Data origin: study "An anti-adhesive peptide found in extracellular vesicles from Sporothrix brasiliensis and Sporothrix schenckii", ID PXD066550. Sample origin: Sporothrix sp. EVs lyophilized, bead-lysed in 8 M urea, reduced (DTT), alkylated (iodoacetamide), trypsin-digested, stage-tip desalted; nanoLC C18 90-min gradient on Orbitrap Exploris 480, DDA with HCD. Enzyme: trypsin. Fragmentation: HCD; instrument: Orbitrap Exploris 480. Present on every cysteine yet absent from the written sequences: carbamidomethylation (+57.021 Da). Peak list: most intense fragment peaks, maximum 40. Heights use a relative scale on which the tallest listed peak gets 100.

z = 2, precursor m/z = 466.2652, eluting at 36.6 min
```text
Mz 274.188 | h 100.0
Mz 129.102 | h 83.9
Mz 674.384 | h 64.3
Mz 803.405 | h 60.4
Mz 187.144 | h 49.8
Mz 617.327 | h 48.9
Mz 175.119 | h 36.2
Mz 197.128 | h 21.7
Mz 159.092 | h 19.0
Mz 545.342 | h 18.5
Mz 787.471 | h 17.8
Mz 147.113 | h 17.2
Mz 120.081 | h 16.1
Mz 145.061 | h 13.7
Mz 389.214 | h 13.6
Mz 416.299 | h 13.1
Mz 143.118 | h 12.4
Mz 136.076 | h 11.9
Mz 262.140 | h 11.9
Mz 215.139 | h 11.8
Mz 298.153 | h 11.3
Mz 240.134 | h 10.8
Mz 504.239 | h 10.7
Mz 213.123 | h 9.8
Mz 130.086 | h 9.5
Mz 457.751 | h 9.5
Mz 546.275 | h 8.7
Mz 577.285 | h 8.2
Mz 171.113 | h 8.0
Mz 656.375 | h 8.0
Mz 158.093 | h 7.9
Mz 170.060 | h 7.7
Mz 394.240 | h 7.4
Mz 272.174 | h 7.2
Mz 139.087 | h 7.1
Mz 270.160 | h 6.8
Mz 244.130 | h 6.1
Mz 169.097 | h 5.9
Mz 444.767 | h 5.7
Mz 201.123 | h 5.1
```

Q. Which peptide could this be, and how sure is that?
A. (carb)-TIEELRK [probable]

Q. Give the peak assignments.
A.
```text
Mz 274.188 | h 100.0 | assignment none
Mz 129.102 | h 83.9 | assignment y1-18
Mz 674.384 | h 64.3 | assignment y5
Mz 803.405 | h 60.4 | assignment none
Mz 187.144 | h 49.8 | assignment none
Mz 617.327 | h 48.9 | assignment none
Mz 175.119 | h 36.2 | assignment none
Mz 197.128 | h 21.7 | assignment none
Mz 159.092 | h 19.0 | assignment none
Mz 545.342 | h 18.5 | assignment y4
Mz 787.471 | h 17.8 | assignment y6
Mz 147.113 | h 17.2 | assignment y1
Mz 120.081 | h 16.1 | assignment none
Mz 145.061 | h 13.7 | assignment b1
Mz 389.214 | h 13.6 | assignment none
Mz 416.299 | h 13.1 | assignment y3
Mz 143.118 | h 12.4 | assignment none
Mz 136.076 | h 11.9 | assignment none
Mz 262.140 | h 11.9 | assignment none
Mz 215.139 | h 11.8 | assignment none
Mz 298.153 | h 11.3 | assignment none
Mz 240.134 | h 10.8 | assignment b2-18
Mz 504.239 | h 10.7 | assignment none
Mz 213.123 | h 9.8 | assignment none
Mz 130.086 | h 9.5 | assignment y1-17
Mz 457.751 | h 9.5 | assignment prec-17^2
Mz 546.275 | h 8.7 | assignment none
Mz 577.285 | h 8.2 | assignment none
Mz 171.113 | h 8.0 | assignment none
Mz 656.375 | h 8.0 | assignment y5-18
Mz 158.093 | h 7.9 | assignment none
Mz 170.060 | h 7.7 | assignment none
Mz 394.240 | h 7.4 | assignment y6^2
Mz 272.174 | h 7.2 | assignment none
Mz 139.087 | h 7.1 | assignment none
Mz 270.160 | h 6.8 | assignment none
Mz 244.130 | h 6.1 | assignment none
Mz 169.097 | h 5.9 | assignment none
Mz 444.767 | h 5.7 | assignment none
Mz 201.123 | h 5.1 | assignment none
```

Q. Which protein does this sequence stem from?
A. GTP-binding protein Rho1 (RHO1, A0ABP0AWD0, Sporothrix eucalyptigena), residues 127 to 133.

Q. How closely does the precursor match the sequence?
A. Compared with the calculated m/z (466.2640), the error amounts to +2.6 ppm.

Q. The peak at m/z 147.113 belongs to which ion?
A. The signal at m/z 147.113 corresponds to y1, namely the last residue (K), charge 1+.